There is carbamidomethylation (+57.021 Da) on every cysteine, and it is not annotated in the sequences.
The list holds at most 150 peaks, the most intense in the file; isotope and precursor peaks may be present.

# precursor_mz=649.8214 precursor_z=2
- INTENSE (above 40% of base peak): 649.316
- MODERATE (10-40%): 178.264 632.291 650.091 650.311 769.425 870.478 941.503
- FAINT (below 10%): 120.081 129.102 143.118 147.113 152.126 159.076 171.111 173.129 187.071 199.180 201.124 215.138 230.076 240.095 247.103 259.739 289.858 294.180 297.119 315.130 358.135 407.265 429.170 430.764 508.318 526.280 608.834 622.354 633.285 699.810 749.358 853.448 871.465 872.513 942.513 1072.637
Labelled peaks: 147.113 y1 +K | 294.180 y2 +F | 407.265 y3 +L | 508.318 y4 +T | 622.354 y5 +N | 769.425 y6 +F | 870.478 y7 +T | 941.503 y8 +A | 230.076 b2 +[Carbamyl]-GE | 358.135 b3 +Q | 429.170 b4 +A | 129.102 y1-18 | 853.448 y7-17 | 526.280 y9-18(2+) | 215.138 int. TL | 120.081 imm(F) | 942.513 y8 13C
ID: [Carbamyl]-GEQATFNTLFK - 0.90
Error: -1.6 ppm
Intensity explained: 30%
Bonds covered: 9 of 10
Residues whose order the peaks leave open: G1-E2

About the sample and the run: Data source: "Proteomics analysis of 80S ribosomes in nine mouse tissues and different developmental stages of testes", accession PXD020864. Species of origin: Mus musculus. Conditions of this sample: material: liver; time: adult; extract: 80S ribosome (monosome) proteins. Digestion protease: trypsin. Run on Orbitrap Fusion Lumos, fragmented with HCD.